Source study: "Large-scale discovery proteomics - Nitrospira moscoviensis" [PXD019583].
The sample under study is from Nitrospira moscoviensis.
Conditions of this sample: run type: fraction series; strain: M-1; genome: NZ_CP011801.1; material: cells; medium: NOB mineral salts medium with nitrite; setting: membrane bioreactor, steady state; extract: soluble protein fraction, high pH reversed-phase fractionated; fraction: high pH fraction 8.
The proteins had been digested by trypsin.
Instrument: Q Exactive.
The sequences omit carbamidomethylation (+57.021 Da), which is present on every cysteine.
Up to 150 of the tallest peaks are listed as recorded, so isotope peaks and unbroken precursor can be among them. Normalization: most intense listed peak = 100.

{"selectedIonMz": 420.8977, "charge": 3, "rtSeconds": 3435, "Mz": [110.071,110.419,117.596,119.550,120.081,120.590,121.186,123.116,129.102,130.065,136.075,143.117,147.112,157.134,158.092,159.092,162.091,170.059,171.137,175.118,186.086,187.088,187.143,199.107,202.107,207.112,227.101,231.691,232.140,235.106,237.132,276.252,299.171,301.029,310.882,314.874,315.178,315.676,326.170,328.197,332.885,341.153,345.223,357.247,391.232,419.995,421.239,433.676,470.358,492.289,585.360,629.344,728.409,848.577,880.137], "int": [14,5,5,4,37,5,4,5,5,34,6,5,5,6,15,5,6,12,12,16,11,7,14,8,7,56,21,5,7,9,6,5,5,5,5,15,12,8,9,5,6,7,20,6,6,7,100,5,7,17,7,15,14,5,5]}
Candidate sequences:
* SFNAIVHFVAR	near certain, 99%
Modified residues: none | Molecular formula: C59H89N17O14 | Matched intensity: 39% | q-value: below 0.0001 | Protein: Uncharacterized protein (NITMOv2_2517, A0A0K2GDA5) | Protein positions: 318-328 | Neutral mass: 1259.671 Da | Stretches of unproven order: S1-F2, N3-I5, V9-A10
Marked peaks:
  175.118 y1
  345.223 y3
  492.289 y4
  629.344 y5
  315.178 y5^2
  728.409 y6
  235.106 b2
  158.092 y1-NH3
  328.197 y3-NH3
  207.112 a2
  186.086 internal-NA
  237.132 internal-VH
  299.171 internal-NAI
  110.071 imm. H
  120.081 imm. F